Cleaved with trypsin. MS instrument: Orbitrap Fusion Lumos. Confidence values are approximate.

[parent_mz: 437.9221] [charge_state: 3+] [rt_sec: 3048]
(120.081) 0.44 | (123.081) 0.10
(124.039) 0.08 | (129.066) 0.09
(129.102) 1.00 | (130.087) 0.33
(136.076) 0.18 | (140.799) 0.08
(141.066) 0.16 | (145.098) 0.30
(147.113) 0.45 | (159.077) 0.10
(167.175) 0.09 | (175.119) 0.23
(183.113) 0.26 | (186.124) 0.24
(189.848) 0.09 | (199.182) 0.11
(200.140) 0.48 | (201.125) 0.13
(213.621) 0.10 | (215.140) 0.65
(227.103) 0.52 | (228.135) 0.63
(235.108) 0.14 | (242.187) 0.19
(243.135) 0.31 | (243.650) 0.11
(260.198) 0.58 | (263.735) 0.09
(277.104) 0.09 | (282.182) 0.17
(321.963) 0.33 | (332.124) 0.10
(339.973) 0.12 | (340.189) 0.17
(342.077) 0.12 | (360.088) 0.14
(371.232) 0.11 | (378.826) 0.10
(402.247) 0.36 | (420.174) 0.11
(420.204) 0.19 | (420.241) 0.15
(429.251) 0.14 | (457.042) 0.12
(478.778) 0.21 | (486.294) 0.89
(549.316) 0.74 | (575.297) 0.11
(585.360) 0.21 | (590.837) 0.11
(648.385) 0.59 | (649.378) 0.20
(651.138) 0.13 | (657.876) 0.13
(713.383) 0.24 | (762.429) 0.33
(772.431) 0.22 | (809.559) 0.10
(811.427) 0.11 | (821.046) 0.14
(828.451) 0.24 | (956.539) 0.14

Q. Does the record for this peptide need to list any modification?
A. No modifications to list.

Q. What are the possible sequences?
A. LEIKDNIPEIK
Chance of being right: 0.99

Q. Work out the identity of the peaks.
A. y1-H2O (129.10) | y1-NH3 (130.09) | y1 (147.11) | a2 (215.14) | y2-H2O (242.19) | b2 (243.14) | y4^2 (243.65) | y2 (260.20) | internal IPE (340.19) | y3-H2O (371.23) | y8^2 (478.78) | y4 (486.29) | y10-H2O^2 (590.84) | b6 (713.38) | y7-NH3 (811.43) | y7 (828.45) | y8 (956.54)

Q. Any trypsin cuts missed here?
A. 1 in total, after K4.